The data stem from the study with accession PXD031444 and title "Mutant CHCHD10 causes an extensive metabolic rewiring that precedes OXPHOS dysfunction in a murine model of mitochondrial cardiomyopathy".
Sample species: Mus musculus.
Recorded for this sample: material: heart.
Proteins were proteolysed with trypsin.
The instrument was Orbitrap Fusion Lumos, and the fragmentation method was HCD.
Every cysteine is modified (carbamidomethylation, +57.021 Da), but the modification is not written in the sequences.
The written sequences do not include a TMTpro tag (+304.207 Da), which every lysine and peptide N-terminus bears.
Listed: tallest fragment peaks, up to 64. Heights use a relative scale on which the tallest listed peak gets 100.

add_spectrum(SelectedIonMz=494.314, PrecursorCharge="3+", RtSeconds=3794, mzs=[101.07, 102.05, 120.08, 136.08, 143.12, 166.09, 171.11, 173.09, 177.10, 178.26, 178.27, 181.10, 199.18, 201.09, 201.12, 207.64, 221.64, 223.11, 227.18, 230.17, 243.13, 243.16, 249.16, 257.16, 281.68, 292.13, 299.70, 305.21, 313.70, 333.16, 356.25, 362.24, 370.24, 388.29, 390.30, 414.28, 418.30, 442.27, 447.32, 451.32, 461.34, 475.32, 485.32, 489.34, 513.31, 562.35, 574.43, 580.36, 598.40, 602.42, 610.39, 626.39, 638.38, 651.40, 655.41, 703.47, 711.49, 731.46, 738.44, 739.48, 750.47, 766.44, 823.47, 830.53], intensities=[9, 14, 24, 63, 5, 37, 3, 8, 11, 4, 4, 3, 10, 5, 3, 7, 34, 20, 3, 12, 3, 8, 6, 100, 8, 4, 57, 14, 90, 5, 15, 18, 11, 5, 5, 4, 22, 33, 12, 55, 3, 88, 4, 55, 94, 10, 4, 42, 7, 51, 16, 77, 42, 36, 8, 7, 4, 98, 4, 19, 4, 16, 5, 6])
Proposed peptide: LALEVAEK (secure)
Mods: only the fixed ones; Elemental formula: C55[13C]14H119N11[15N]4O19; Calculated mass: 1479.9158 Da; Share of listed intensity explained: 30%; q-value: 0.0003; From protein: Trafficking protein particle complex subunit 4 (Trappc4, Q9ES56); Protein's organism: Mus musculus; Measured neutral mass: 1479.920 Da; Residues the ladder does not order: none
Assignments:
102.05,immonium E
281.68,y2-H2O++
305.21,cleaved tag
390.30,a1
418.30,b1
451.32,y1
461.34,a2
489.34,b2
562.35,y2-H2O
574.43,a3
580.36,y2
602.42,b3
651.40,y3
703.47,a4
731.46,b4
750.47,y4
830.53,b5